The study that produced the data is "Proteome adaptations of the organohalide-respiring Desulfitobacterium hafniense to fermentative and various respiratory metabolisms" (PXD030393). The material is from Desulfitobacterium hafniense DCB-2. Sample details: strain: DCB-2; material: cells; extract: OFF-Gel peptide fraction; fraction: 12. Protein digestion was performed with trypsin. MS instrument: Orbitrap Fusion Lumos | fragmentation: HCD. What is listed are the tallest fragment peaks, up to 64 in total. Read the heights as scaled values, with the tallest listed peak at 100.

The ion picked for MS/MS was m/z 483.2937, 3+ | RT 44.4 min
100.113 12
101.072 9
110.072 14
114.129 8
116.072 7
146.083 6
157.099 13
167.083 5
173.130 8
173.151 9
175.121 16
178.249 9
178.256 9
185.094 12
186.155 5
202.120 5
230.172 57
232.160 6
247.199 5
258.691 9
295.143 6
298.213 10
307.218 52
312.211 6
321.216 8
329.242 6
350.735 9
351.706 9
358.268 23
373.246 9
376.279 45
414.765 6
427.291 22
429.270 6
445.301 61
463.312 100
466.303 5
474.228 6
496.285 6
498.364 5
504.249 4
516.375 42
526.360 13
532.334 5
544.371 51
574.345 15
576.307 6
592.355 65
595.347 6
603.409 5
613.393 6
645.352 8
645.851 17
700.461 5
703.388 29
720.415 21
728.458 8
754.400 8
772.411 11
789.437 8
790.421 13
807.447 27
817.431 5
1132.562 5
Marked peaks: [(376.279, "y1 +K(+229.16)"), (463.312, "y2 +S"), (232.160, "y2^2"), (592.355, "y3 +E"), (720.415, "y4 +Q"), (807.447, "y5 +S"), (445.301, "b2 +K(+229.16)S"), (544.371, "b3 +V"), (321.216, "b4^2 +P"), (728.458, "b5 +S"), (358.268, "y1-H2O"), (574.345, "y3-H2O"), (703.388, "y4-NH3"), (351.706, "y4-H2O^2"), (789.437, "y5-H2O"), (790.421, "y5-NH3"), (427.291, "b2-H2O"), (526.360, "b3-H2O"), (312.211, "b4-H2O^2"), (516.375, "a3"), (700.461, "a5"), (157.099, "internal PS-CO"), (167.083, "internal PS-H2O"), (185.094, "internal PS"), (101.072, "immonium Q"), (230.172, "intact tag")]
Possible peptides:
- K(+229.16)SVPSQESK(+229.16) (0.80)
- (+229.16)-KSVPSQESK(+229.16) (0.20)
The doubt is over which residue is modified.
Taxon: Desulfitobacterium hafniense